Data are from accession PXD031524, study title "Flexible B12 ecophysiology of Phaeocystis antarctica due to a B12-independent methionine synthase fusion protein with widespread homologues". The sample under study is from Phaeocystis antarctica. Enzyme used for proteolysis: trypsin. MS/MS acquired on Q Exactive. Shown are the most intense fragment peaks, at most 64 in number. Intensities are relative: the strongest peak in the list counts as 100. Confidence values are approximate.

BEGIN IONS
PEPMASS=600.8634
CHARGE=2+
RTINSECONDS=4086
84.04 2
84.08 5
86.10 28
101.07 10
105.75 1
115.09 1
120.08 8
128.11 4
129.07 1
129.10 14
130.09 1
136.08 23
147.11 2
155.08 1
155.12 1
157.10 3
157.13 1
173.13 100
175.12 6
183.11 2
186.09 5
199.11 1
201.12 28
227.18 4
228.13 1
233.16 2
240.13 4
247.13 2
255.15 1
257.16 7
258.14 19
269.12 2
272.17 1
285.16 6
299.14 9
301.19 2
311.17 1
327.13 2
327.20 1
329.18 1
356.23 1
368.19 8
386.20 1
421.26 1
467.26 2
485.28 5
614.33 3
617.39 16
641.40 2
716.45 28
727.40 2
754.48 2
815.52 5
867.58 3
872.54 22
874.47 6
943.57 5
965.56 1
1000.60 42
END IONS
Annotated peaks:
86.10 → immonium L/I
101.07 → internal GA-CO
129.07 → internal GA
129.10 → internal VG-CO
157.10 → internal VG
173.13 → a2
183.11 → b2-H2O
186.09 → internal GAG
201.12 → b2
227.18 → internal IL
228.13 → internal VGA
240.13 → b3-H2O
247.13 → y2
258.14 → b3
285.16 → internal VGAG
301.19 → a4
311.17 → b4-H2O
327.20 → internal AGVV
329.18 → b4
368.19 → b5-H2O
386.20 → b5
421.26 → b9^2+
467.26 → b6-H2O
617.39 → y5
716.45 → y6
815.52 → y7
872.54 → y8
943.57 → y9
1000.60 → y10
Candidate: TVGAGVVSK[+42.0470]ILD (prob. 0.85)
PTMs: trimethylation on K9 | Theoretical neutral mass: 1199.7125 Da | Matched intensity: 77% | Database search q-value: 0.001 | Protein's organism: Phaeocystis antarctica